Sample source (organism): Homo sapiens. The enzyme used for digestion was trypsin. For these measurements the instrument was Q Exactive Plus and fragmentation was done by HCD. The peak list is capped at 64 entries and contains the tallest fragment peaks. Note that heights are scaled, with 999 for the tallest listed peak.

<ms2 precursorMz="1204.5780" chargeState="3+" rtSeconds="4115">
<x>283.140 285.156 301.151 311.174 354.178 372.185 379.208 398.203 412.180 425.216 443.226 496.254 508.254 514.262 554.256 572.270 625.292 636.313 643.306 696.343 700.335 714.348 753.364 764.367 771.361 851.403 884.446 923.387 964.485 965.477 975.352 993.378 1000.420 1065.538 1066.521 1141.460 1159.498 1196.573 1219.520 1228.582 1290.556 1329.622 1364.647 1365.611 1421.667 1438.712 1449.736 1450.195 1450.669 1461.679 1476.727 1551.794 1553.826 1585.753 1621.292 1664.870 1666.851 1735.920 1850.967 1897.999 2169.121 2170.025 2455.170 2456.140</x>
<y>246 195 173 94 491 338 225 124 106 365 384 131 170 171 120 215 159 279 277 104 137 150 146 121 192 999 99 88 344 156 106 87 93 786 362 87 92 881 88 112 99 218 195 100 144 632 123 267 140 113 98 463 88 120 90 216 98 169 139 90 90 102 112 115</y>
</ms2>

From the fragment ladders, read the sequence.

Neutral mass 3610.712 Da (precursor m/z 1204.5780, 3+).

The y ions, taken from the C-terminus, build up from water plus a proton (19.018):
y? 379.208: +360.190 = an unread stretch
y? 508.254: +129.046 = E
y? 636.313: +128.059 = Q
y? 764.367: +128.054 = Q
y? 851.403: +87.036 = S
y? 964.485: +113.082 = L/I
y? 1065.538: +101.053 = T
y? 1196.573: +131.035 = M
y? 1438.712: +242.139 = possibly E + L/I, or K + N (order not shown)
y? 1551.794: +113.082 = L/I
y? 1664.870: +113.076 = L/I
y? 1735.920: +71.050 = A
y? 1850.967: +115.047 = D
y? 2455.170: +604.203 = an unread stretch
Beyond the last y ion, up to the whole peptide (MH+): 1156.55 = an unread stretch

Here is the b series, read from the N-terminus and starting from a proton (1.007):
b? 285.156: +284.149 = possibly Q + R (order not shown)
b? 372.185: +87.029 = S
b? 443.226: +71.041 = A
b? 514.262: +71.036 = A
b? 643.306: +129.044 = E
b? 714.348: +71.042 = A
b? 771.361: +57.013 = G
b? 884.446: +113.085 = L/I

The complement of y 2455.170 lies 273.11 from b 884.446: possibly S + W (order not shown)

Reading, N- to C-terminus: [284.149 Da]SAAEAGL[273.11 Da][604.203 Da]DALL[242.139 Da]MTLSQQE[360.190 Da] (unresolved stretches are given as masses). Any L could be I.

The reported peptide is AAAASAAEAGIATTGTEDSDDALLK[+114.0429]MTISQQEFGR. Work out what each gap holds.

Gap 284.149 -> AAAA (284.148)
Gap 273.11 -> ATT (273.132)
Gap 604.203 -> GTEDSD (604.198)
Gap 242.139 -> K[+114.0429] (242.138)
Gap 360.190 -> FGR (360.191)
Calculated mass 3610.706 Da; observed 3610.712 Da.

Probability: 99%
Fragment annotation: 851.403 (y7), 1196.573 (y10), 1065.538 (y9), 1438.712 (y11), 354.178 (b5-H2O), 1551.794 (y12), 443.226 (b6), 425.216 (b6-H2O), 964.485 (y8), 372.185 (b5), 636.313 (y5), 643.306 (b8), 379.208 (y3), 1664.870 (y13), 1364.647 (y24^2+), 285.156 (b4), 771.361 (b10), 301.151 (internal-AAAS), 514.262 (b7), 508.254 (y4), 1735.920 (y14), 625.292 (b8-H2O), 714.348 (b9), 753.364 (b10-H2O), 1421.667 (y11-NH3), 1850.967 (y15), 496.254 (b7-H2O), 764.367 (y6), 2455.170 (y21), 696.343 (b9-H2O), 884.446 (b11), 1476.727 (y27-NH3^2+)